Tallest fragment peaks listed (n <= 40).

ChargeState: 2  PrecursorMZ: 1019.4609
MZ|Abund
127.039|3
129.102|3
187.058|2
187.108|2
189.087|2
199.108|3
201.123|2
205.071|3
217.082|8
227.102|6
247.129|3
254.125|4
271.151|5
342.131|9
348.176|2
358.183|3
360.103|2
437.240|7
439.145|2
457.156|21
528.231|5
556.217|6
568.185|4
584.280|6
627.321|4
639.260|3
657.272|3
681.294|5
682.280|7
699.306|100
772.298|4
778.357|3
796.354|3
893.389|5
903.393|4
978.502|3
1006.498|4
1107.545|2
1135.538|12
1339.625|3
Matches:
1. NRSPEDPPIEPEDDVTDL | high, 99%
Chemical formula: C85H132N22O36 | Error: -5.0 ppm | Bond coverage: 9 of 17 | Termini: one end was not made by the enzyme
Annotated peaks: 247.129 [y2] | 348.176 [y3] | 903.393 [y8] | 1339.625 [y12] | 271.151 [b2] | 358.183 [b3] | 584.280 [b5] | 699.306 [b6] | 796.354 [b7] | 1006.498 [b9] | 1135.538 [b10] | 254.125 [b2-NH3] | 681.294 [b6-H2O] | 682.280 [b6-NH3] | 978.502 [a9] | 1107.545 [a10] | 189.087 [int TD-CO] | 199.108 [int PE-CO] | 201.123 [int VT] | 217.082 [int TD] | 227.102 [int PE] | 342.131 [int PED] | 360.103 [int EDD] | 437.240 [int PPIE] | 457.156 [int PEDD] | 657.272 [int PEDDVT]

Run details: Experimental condition: organism: Alternaria alternata; material: resting conidia. Enzymatic digestion was performed using trypsin. The spectra were recorded on Q Exactive.